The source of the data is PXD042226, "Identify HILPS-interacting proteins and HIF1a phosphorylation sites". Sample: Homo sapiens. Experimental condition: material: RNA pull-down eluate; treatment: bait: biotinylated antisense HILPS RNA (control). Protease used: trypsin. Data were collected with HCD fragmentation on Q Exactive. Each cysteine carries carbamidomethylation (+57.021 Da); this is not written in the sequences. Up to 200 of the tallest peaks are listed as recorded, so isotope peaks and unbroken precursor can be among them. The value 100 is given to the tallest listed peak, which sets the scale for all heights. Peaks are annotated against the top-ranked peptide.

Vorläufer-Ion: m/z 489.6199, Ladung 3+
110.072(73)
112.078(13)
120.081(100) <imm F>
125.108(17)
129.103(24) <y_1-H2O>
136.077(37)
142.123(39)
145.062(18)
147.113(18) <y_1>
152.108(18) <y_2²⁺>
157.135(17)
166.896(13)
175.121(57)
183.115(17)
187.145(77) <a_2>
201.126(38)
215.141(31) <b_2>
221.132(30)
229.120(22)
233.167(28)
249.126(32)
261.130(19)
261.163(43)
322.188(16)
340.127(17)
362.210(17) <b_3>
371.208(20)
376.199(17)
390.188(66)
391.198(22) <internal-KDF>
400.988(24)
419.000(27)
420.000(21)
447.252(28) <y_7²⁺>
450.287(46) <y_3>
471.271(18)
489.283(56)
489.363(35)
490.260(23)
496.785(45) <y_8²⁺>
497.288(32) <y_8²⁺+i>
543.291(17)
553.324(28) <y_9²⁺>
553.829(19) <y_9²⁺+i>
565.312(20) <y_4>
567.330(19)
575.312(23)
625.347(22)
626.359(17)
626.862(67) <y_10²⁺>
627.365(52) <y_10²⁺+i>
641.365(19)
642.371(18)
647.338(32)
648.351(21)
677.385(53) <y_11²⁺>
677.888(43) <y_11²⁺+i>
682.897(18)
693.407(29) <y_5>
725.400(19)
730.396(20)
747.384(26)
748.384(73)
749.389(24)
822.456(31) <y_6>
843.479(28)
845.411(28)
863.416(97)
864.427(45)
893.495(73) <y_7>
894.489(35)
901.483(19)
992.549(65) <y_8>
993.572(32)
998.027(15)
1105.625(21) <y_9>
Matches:
- LTFLVAQ[Deamidated]KDFRK: confident, 99%
Mods: deamidation on Q7
Elemental formula: C69H111N17O18
Monoisotopic mass: 1465.8293 Da
Precursor error: +5.8 ppm
Share of listed intensity explained: 39%
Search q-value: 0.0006
From protein: Acetyl-CoA carboxylase 1 (ACACA, Q13085)
Position in protein: 1327-1338
Neutral mass: 1465.838 Da
Stretches of unproven order: none